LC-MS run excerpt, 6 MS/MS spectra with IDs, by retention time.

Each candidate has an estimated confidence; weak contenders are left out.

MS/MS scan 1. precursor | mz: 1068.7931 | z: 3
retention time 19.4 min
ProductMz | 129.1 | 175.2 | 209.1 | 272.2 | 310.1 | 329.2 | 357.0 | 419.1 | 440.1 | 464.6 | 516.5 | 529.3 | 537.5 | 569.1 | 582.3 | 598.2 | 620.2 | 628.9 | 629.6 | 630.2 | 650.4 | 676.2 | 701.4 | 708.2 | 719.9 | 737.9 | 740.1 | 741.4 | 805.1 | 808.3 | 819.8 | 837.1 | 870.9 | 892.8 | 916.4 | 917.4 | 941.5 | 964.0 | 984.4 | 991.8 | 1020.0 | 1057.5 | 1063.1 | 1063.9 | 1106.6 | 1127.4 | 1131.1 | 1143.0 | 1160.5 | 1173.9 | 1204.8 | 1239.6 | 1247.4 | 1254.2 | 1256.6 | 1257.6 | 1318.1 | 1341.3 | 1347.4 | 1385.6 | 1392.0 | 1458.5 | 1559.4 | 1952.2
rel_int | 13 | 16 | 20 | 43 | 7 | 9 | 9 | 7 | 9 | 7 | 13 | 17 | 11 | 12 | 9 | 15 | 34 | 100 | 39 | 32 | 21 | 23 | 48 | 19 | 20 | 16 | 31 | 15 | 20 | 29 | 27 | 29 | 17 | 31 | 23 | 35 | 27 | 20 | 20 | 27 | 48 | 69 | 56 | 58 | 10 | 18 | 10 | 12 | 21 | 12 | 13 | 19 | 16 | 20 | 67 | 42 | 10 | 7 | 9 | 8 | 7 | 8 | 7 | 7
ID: QEAIREVDSSEDDTDEEPENSQATQEPR - 90%
Backbone bonds with an ion: 12 of 27
Protein match: Microtubule-associated serine/threonine-protein kinase 2 (Mast2, Q60592)
Residues: 1433-1460
Species: Mus musculus
Labelled peaks:
m/z 175.2: y1
m/z 272.2: y2
m/z 329.2: b3
m/z 529.3: y4
m/z 598.2: b5
m/z 628.9: y11 2+
m/z 630.2: y5
m/z 701.4: y6
m/z 737.9: b13 2+
m/z 808.3: b7-H2O
m/z 837.1: b15-H2O 2+
m/z 916.4: y8
m/z 941.5: b8
m/z 1063.1: parent-H2O 3+
m/z 1239.6: y22 2+ or y11-NH3
m/z 1256.6: y11
m/z 1257.6: y11 13C
m/z 1385.6: y12

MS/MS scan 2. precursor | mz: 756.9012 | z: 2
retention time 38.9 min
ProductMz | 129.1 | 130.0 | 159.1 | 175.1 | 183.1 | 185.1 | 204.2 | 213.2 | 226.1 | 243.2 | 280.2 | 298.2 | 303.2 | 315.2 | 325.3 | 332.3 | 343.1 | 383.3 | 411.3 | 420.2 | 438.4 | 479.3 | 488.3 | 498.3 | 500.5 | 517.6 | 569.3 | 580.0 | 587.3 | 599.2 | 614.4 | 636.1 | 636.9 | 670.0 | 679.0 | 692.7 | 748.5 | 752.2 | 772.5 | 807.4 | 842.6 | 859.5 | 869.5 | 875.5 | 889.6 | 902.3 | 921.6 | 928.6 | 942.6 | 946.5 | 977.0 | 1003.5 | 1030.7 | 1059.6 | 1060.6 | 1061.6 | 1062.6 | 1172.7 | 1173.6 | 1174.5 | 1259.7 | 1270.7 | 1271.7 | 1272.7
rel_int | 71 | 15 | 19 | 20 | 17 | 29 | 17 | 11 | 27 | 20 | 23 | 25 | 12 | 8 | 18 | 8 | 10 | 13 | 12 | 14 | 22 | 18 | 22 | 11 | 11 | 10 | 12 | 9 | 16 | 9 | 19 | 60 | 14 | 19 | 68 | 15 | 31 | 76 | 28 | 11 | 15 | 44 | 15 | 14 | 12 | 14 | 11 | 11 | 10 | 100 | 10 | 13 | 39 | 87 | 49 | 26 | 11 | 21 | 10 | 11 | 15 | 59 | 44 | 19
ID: KNPLGNCGDINLVR - 99%
Backbone bonds with an ion: 6 of 13
Protein match: Probable helicase senataxin (Setx, A2AKX3)
Residues: 2008-2021
Species: Mus musculus
Labelled peaks:
m/z 175.1: y1
m/z 226.1: b2-NH3
m/z 243.2: b2
m/z 587.3: y11 2+
m/z 614.4: y5
m/z 636.1: y12 2+
m/z 889.6: y8
m/z 1003.5: y9
m/z 1270.7: y12
m/z 1271.7: y12 13C

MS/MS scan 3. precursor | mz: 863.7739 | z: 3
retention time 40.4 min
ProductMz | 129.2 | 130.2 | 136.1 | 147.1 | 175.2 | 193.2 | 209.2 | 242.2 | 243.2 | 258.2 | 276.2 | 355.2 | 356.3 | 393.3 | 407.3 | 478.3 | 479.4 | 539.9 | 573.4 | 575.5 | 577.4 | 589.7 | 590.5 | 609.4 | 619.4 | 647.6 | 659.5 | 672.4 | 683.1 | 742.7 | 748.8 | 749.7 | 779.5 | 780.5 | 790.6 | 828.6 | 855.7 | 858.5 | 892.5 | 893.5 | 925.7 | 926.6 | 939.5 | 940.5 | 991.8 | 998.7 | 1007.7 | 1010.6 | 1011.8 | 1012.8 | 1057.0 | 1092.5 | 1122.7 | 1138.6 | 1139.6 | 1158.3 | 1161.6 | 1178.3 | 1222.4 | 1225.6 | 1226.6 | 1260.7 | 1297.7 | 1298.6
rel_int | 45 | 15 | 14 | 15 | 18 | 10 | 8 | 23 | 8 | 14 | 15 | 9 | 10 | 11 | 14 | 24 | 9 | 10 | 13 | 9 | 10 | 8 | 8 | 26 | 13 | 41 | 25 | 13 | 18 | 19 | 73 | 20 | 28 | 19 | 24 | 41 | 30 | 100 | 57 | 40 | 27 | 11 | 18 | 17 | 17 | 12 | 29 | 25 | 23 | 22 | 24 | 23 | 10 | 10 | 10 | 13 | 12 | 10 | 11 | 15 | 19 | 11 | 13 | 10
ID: RHVTDGLLKGTDASQAAQYVAMEK - 99%
Backbone bonds with an ion: 15 of 23
Labelled peaks:
m/z 129.2: a1 or y1-H2O
m/z 136.1: imm(Y)
m/z 147.1: y1
m/z 258.2: y2-H2O
m/z 276.2: y2
m/z 393.3: b3
m/z 407.3: y3
m/z 478.3: y4
m/z 479.4: y4 13C
m/z 577.4: y5
m/z 609.4: b5
m/z 647.6: b12 2+
m/z 683.1: b13 2+
m/z 779.5: b7
m/z 790.6: b15 2+
m/z 892.5: b8
m/z 893.5: b8 13C
m/z 925.7: b18 2+
m/z 939.5: y8
m/z 1010.6: y9
m/z 1092.5: b21 2+
m/z 1138.6: y10
m/z 1161.6: b11-NH3
m/z 1222.4: b23 2+
m/z 1225.6: y11

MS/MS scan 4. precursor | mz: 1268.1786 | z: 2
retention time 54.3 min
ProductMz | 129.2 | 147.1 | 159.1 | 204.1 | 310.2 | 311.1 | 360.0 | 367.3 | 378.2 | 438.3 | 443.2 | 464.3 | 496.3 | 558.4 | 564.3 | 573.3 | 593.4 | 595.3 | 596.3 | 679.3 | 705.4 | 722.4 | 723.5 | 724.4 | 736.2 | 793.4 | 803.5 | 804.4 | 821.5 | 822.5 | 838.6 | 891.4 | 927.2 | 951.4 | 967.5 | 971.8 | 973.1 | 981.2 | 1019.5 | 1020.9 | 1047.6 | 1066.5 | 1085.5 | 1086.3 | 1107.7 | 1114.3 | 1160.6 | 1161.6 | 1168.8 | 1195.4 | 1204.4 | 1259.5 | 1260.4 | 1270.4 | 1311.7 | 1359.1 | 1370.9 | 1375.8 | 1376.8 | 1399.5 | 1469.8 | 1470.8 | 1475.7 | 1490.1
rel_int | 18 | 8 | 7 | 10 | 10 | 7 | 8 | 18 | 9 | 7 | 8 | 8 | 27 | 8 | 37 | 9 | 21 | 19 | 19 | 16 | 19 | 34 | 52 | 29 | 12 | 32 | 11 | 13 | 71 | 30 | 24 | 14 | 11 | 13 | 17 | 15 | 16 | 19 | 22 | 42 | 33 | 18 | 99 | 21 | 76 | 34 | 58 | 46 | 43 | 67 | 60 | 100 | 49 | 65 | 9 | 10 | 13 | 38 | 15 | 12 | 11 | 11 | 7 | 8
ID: GHRIEEVPELPLVVEDKVEGYK - 99%
Backbone bonds with an ion: 16 of 21
Protein match: Large ribosomal subunit protein uL4 (Rpl4, Q9D8E6)
Residues: 141-162
Species: Mus musculus
Labelled peaks:
m/z 129.2: y1-H2O
m/z 147.1: y1
m/z 310.2: y2
m/z 367.3: y3
m/z 464.3: b4
m/z 496.3: y4
m/z 593.4: b5
m/z 595.3: y5
m/z 705.4: b6-NH3 or y6-H2O
m/z 722.4: b6
m/z 723.5: y6
m/z 724.4: y6 13C
m/z 793.4: a7
m/z 803.5: b7-H2O
m/z 804.4: b7-NH3
m/z 821.5: b7
m/z 822.5: b7 13C
m/z 838.6: y7
m/z 967.5: y8
m/z 1019.5: a9
m/z 1020.9: b18 2+
m/z 1047.6: b9
m/z 1066.5: y9
m/z 1160.6: b10
m/z 1161.6: b10 13C
m/z 1195.4: b21 2+
m/z 1259.5: parent-H2O 2+
m/z 1370.9: b12
m/z 1375.8: y12
m/z 1376.8: y12 13C
m/z 1469.8: b13
m/z 1470.8: b13 13C

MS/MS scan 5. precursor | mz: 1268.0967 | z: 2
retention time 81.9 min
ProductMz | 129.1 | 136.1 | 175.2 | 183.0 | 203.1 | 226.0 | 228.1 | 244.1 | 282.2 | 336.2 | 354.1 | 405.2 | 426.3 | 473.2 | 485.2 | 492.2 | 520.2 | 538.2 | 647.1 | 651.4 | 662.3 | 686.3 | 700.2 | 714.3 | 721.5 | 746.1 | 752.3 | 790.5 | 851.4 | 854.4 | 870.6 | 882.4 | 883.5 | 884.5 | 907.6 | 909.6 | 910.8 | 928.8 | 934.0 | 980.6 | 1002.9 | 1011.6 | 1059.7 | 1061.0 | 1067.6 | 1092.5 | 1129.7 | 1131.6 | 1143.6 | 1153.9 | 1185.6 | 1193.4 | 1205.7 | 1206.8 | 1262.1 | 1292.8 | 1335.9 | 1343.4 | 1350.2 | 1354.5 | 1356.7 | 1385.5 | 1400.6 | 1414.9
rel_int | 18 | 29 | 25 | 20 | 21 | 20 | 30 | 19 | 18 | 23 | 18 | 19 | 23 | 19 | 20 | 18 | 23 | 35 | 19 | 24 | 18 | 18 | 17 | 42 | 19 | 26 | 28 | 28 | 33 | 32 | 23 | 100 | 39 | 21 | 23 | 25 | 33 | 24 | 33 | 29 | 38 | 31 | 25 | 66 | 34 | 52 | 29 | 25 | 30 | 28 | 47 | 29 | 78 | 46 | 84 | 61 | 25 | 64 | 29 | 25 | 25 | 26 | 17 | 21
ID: IWEREPAPLLSAQYETLSDSDD - 90%
Backbone bonds with an ion: 8 of 21
Protein match: Nuclear receptor corepressor 1 (Ncor1, Q60974)
Residues: 2432-2453
Species: Mus musculus
Labelled peaks:
m/z 136.1: imm(Y)
m/z 282.2: b2-H2O
m/z 336.2: y3
m/z 538.2: y5
m/z 647.1: b11 2+
m/z 686.3: a5
m/z 714.3: b5
m/z 752.3: y7
m/z 854.4: a7
m/z 882.4: b7
m/z 883.5: b7 13C
m/z 1092.5: b9
m/z 1205.7: b10
m/z 1206.8: b10 13C
m/z 1292.8: b11

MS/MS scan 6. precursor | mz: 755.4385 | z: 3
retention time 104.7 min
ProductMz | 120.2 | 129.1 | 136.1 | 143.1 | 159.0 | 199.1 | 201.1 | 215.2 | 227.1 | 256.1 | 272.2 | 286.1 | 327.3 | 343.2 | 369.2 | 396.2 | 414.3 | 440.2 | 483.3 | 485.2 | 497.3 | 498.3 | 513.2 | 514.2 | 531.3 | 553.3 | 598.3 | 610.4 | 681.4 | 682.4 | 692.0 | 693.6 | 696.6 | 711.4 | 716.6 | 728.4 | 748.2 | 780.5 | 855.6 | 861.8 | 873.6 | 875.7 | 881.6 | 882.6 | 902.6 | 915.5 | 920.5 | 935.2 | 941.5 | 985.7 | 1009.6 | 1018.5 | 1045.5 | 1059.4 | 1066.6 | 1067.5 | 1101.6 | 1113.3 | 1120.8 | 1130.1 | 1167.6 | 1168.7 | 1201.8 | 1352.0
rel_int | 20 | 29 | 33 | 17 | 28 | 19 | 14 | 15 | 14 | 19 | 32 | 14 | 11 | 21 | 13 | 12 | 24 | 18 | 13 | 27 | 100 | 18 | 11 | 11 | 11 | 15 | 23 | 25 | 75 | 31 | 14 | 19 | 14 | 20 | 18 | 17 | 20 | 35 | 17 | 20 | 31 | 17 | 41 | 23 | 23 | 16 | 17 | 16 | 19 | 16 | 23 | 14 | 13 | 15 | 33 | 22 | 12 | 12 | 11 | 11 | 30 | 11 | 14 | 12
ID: SALAAAILATTLTGQTVAIPQPR - 99%
Backbone bonds with an ion: 15 of 22
Protein match: Centrosomal protein of 89 kDa (Cep89, Q9CZX2)
Residues: 50-72
Species: Mus musculus
Labelled peaks:
m/z 159.0: b2
m/z 272.2: y2 or b3
m/z 343.2: b4
m/z 396.2: b5-H2O
m/z 414.3: b5
m/z 485.2: b6
m/z 497.3: y4
m/z 498.3: y4 13C
m/z 598.3: b7
m/z 610.4: y5
m/z 681.4: y6
m/z 682.4: y6 13C
m/z 711.4: b8
m/z 780.5: y7
m/z 875.7: b19-H2O 2+
m/z 881.6: y8
m/z 882.6: y8 13C
m/z 1009.6: y9
m/z 1045.5: b22 2+
m/z 1066.6: y10
m/z 1067.5: y10 13C
m/z 1167.6: y11
m/z 1168.7: y11 13C

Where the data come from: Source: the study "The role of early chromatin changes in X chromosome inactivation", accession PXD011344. The sample was prepared from Mus musculus. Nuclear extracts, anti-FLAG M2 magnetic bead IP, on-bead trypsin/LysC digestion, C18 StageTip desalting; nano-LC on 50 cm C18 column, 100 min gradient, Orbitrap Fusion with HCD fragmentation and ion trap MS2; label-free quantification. Proteolysis: trypsin. Measured on Orbitrap Fusion (HCD). Fragment masses are of low resolution, good to about 0.5 m/z.